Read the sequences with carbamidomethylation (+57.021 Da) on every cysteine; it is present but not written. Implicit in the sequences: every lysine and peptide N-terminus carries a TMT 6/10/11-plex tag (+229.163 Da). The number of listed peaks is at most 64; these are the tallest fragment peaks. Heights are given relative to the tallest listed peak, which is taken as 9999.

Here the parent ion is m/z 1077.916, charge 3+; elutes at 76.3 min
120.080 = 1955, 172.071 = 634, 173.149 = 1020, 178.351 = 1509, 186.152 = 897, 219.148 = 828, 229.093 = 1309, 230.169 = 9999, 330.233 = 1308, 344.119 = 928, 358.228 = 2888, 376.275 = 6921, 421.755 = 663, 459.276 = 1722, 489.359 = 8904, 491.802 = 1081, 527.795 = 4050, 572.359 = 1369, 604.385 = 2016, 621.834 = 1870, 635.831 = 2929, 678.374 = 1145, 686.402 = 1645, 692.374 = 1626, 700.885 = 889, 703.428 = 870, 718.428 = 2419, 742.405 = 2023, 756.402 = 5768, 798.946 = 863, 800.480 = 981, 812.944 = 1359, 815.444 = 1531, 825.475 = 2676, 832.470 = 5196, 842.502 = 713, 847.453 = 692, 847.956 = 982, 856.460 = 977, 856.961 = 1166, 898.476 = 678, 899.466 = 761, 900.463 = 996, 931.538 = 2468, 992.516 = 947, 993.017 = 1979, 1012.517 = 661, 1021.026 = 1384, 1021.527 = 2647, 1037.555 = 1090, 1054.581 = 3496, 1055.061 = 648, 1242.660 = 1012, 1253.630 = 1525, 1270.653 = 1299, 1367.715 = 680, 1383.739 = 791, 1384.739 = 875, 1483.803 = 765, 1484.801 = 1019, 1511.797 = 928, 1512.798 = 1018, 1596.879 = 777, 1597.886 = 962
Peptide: QTLNRPDSELQLSTGNGLFVNNDLK (99%)
PTMs: only the fixed ones | Chemical formula: C134[13C]8H233N37[15N]2O46 | Calculated mass: 3230.7301 Da | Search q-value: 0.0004 | Measured neutral mass: 3230.726 Da | Specificity: one end was not made by the enzyme
Matched peaks:
120.080 = 1955 [imm(F)], 172.071 = 634 [GN internal], 173.149 = 1020 [n/a], 178.351 = 1509 [n/a], 186.152 = 897 [n/a], 219.148 = 828 [n/a], 229.093 = 1309 [NN internal], 230.169 = 9999 [whole tag], 330.233 = 1308 [a1], 344.119 = 928 [NND internal], 358.228 = 2888 [b1], 376.275 = 6921 [y1], 421.755 = 663 [b5++], 459.276 = 1722 [b2], 489.359 = 8904 [y2], 491.802 = 1081 [n/a], 527.795 = 4050 [b7++], 572.359 = 1369 [b3], 604.385 = 2016 [y3], 621.834 = 1870 [n/a], 635.831 = 2929 [b9++], 678.374 = 1145 [n/a], 686.402 = 1645 [b4], 692.374 = 1626 [b10++], 700.885 = 889 [n/a], 703.428 = 870 [n/a], 718.428 = 2419 [y4], 742.405 = 2023 [n/a], 756.402 = 5768 [b11++], 798.946 = 863 [n/a], 800.480 = 981 [n/a], 812.944 = 1359 [b12++], 815.444 = 1531 [y5-NH3], 825.475 = 2676 [b5-NH3], 832.470 = 5196 [y5], 842.502 = 713 [b5], 847.453 = 692 [b13-H2O++], 847.956 = 982 [b13-H2O++ M+1], 856.460 = 977 [b13++], 856.961 = 1166 [b13++ M+1], 898.476 = 678 [b14-NH3++], 899.466 = 761 [n/a], 900.463 = 996 [n/a], 931.538 = 2468 [y6], 992.516 = 947 [b16++], 993.017 = 1979 [b16++ M+1], 1012.517 = 661 [b17-NH3++], 1021.026 = 1384 [b17++], 1021.527 = 2647 [b17++ M+1], 1037.555 = 1090 [b7-NH3], 1054.581 = 3496 [b7], 1055.061 = 648 [n/a], 1242.660 = 1012 [a9], 1253.630 = 1525 [b9-NH3], 1270.653 = 1299 [b9], 1367.715 = 680 [n/a], 1383.739 = 791 [b10], 1384.739 = 875 [b10 M+1], 1483.803 = 765 [a11], 1484.801 = 1019 [a11 M+1], 1511.797 = 928 [b11], 1512.798 = 1018 [b11 M+1], 1596.879 = 777 [n/a], 1597.886 = 962 [n/a]

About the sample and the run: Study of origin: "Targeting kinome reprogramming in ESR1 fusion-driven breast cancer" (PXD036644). The study's record names Homo sapiens and Mus musculus. Sample details: material: patient-derived xenograft tumor; clinical group: ER-positive breast cancer; fraction: 04. Peptides were generated by digestion with trypsin. Note that the data were acquired on LTQ Orbitrap with HCD fragmentation.